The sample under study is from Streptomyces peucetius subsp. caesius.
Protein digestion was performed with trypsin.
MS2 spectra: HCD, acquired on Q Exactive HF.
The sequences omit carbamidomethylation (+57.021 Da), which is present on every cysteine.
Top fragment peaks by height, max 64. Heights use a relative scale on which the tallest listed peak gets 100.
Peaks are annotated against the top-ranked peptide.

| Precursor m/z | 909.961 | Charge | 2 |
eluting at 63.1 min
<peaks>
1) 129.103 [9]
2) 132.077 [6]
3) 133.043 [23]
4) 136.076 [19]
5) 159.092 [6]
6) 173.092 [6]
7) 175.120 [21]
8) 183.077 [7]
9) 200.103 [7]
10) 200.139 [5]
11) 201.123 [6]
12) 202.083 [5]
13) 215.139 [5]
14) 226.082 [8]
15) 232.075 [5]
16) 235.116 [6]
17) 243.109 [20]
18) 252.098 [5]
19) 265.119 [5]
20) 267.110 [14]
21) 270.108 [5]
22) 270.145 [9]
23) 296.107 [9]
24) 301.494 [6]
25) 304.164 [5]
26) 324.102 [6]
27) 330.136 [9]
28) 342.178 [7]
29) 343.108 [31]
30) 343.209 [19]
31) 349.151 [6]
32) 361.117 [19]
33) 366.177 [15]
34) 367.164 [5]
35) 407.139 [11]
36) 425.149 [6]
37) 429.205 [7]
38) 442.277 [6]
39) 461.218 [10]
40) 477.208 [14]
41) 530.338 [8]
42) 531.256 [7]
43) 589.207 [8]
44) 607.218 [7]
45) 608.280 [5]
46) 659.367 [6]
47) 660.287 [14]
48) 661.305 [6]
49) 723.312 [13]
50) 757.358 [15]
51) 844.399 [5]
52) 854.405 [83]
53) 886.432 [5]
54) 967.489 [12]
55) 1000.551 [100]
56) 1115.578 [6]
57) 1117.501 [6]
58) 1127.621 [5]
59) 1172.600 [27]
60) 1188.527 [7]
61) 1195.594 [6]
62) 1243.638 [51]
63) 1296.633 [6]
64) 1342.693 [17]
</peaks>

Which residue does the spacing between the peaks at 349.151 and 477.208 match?
Peak-to-peak difference 128.057; matches glutamine (Q), residue mass 128.059.

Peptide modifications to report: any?
No reportable modification.

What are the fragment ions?
175.120: y1 | 270.108: internal-GDP | 304.164: y2 | 342.178: internal-NQV | 349.151: b3 | 477.208: b4 | 659.367: y5 | 1000.551: y8 | 1115.578: y9 | 1172.600: y10 | 1243.638: y11 | 1342.693: y12

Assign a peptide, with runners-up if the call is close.
1) FSNQVAGDPMIELLER 0.99
Likely co-fragmented peptide: EACYTLDLPPHEFDL (2+, m/z 910.41): 361.117: b3 | 757.358: y6 | 854.405: y7 | 967.489: y8 | 1195.594: y10